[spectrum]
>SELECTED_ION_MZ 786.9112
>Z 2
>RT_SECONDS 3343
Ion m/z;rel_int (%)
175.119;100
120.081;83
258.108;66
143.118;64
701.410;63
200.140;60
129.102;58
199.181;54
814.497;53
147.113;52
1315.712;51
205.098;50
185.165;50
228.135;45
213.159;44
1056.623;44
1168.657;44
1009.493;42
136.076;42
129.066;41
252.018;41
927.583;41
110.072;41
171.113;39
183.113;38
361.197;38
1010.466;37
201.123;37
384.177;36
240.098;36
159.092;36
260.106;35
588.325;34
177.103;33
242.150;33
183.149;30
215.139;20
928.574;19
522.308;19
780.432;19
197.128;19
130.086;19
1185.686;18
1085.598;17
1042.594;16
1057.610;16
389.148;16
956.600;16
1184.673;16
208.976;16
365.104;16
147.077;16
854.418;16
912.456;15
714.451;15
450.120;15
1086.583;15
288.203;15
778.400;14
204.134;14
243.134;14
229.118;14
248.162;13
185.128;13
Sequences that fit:
#1 EQMQELLLQVWR | 0.99
Modifications: none; Precursor error: -3.3 ppm; Cleavages seen: 9 of 11; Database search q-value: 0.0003; Residues whose order the peaks leave open: E1-Q2, Q9-V10
Peak identities: 175.12 is y1 | 258.11 is b2 | 701.41 is y5 | 814.50 is y6 | 1315.71 is y10 | 1056.62 is y8 | 927.58 is y7 | 361.20 is y2 | 240.10 is b2-H2O | 159.09 is imm W | 588.33 is y4 | 1185.69 is y9 M+1 | 389.15 is b3 | 1184.67 is y9 | 854.42 is b7-H2O | 778.40 is precursor-NH3²⁺

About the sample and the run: The digest was prepared with trypsin. The measurements were made on Q Exactive.